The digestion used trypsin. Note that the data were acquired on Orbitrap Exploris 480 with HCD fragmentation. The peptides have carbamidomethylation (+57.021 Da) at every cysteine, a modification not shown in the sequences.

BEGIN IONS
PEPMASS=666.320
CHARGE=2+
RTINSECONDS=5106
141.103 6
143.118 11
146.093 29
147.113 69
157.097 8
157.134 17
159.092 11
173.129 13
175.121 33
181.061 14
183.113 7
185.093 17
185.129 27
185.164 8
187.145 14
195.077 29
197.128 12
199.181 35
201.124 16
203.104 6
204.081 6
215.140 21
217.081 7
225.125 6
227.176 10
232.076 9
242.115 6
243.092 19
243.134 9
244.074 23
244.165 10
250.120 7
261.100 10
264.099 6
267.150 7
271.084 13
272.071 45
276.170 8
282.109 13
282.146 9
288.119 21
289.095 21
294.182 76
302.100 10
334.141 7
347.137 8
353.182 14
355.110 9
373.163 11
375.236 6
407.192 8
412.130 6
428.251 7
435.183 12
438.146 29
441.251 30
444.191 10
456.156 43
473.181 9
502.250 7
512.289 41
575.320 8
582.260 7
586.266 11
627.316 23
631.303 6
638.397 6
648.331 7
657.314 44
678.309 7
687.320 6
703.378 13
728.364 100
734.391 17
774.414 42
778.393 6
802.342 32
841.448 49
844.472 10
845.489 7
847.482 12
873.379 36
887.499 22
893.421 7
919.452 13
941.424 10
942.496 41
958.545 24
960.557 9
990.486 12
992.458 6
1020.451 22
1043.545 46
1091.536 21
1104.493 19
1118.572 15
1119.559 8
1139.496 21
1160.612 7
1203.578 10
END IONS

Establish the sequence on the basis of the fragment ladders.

The precursor at m/z 666.320, charge 2+, has a neutral mass of 1330.625 Da.

Reading from the C-terminal end, the y series starts at water plus a proton (19.018):
y1 147.113: +128.095 = K
y2 294.182: +147.069 = F
y3 441.251: +147.069 = F
y4 512.289: +71.038 = A
y5 627.316: +115.027 = D
y6 728.364: +101.048 = T
y7 841.448: +113.084 = L/I
y8 942.496: +101.048 = T
y9 1043.545: +101.049 = T
y10 1203.578: +160.033 = C(+57.02)
Final y -> MH+: 128.05 = Q

Match = QCTTITDAFFK, mass (calc.) = 1330.623 Da. The masses do not tell L from I, so that choice is not read from the ladders.

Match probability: 99%
Labelled peaks:
- y1, 147.113
- y2, 294.182
- y3, 441.251
- y4, 512.289
- y5, 627.316
- y6, 728.364
- y7, 841.448
- y8, 942.496
- y9, 1043.545
- y10, 1203.578
- b2, 289.095
- y2-H2O, 276.170
- b2-H2O, 271.084
- b2-NH3, 272.071
- b4-H2O, 473.181
- b5-H2O, 586.266
- b6-H2O, 687.320
- b7-H2O, 802.342
- b8-H2O, 873.379
- b9-H2O, 1020.451
- a2, 261.100
- precursor-H2O²⁺, 657.314
- int(TT-H2O), 185.093
- int(TI-CO), 187.145
- int(TI-H2O), 197.128
- int(TT), 203.104
- int(TI), 215.140
- int(TD), 217.081
- int(TDA), 288.119
- int(DAF), 334.141